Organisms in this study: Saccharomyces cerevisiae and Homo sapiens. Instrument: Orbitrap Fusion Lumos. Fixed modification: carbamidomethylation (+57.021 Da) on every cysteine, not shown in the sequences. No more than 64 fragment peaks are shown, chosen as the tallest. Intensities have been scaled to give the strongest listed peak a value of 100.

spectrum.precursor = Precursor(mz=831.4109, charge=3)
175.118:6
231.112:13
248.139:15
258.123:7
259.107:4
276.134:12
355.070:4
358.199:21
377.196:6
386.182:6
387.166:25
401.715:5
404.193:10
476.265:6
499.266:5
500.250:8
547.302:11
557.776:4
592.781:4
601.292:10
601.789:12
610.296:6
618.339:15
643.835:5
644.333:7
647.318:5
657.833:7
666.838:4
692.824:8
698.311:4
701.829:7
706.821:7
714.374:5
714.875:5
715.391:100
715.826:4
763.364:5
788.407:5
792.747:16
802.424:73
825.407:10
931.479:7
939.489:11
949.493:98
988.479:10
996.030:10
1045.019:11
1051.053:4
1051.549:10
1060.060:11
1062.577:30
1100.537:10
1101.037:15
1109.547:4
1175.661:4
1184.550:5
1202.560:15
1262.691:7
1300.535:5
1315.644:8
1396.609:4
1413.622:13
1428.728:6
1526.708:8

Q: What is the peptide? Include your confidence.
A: QFQLFQRDS[Phospho]SLLFSPAAVAMR - 85%; QFQLFQRDSS[Phospho]LLFSPAAVAMR - 15%
Localization is not certain.

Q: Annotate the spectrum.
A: 175.12 [y1+], 248.14 [a2+], 258.12 [b2-H2O+], 259.11 [b2-NH3+], 276.13 [b2+], 358.20 [y7++], 377.20 [y3+], 386.18 [b3-H2O+], 387.17 [b3-NH3+], 401.72 [y8++], 404.19 [b3+], 476.27 [y4+], 499.27 [b4-H2O+], 500.25 [b4-NH3+], 547.30 [y5+], 610.30 [b10-H3PO4++], 618.34 [y6+], 647.32 [b5-NH3+], 666.84 [b11-H3PO4++], 706.82 [b11-H2O++], 715.39 [y7+], 715.83 [b11++], 763.36 [b12-H2O++], 802.42 [y8+], 825.41 [precursor-H2O+++], 931.48 [b7-NH3+], 939.49 [y17-H3PO4++], 949.49 [y9+], 988.48 [y17++], 996.03 [y18-H3PO4++], 1045.02 [y18++], 1060.06 [y19-H3PO4++], 1062.58 [y10+], 1100.54 [y19-NH3++], 1101.04 [y19-NH3++ M+1], 1175.66 [y11+], 1262.69 [y12+], 1300.54 [b10-NH3+], 1413.62 [b11-NH3+], 1526.71 [b12-NH3+]

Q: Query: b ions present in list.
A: b2, b3 and b11.